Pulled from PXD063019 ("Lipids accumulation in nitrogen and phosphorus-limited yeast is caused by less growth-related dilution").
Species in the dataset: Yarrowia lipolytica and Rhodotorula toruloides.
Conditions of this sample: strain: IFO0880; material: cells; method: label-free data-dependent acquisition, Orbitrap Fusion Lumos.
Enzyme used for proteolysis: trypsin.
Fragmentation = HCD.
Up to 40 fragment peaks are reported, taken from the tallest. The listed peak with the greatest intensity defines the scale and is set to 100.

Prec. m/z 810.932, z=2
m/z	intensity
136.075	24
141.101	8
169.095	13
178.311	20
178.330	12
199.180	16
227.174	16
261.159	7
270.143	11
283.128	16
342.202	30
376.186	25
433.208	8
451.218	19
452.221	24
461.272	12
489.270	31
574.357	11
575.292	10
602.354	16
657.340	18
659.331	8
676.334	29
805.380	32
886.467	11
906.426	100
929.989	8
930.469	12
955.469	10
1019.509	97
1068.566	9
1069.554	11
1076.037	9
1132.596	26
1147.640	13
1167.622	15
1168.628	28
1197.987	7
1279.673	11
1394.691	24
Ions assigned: a2 at 199.180, b2 at 227.174, int(FL) at 261.159, b3 at 342.202, int(LDF) at 376.186, a4 at 461.272, b4 at 489.270, a5 at 574.357, y5 at 575.292, b5 at 602.354, y6 at 676.334, y7 at 805.380, y8 at 906.426, y9 at 1019.509, y10 at 1132.596, y11 at 1279.673, y12 at 1394.691
Top hit: LLDFLLTETNSQAR (confident)
Calculated monoisotopic mass: 1619.8519 Da
Intensity explained: 61%
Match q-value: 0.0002
Precursor neutral mass: 1619.849 Da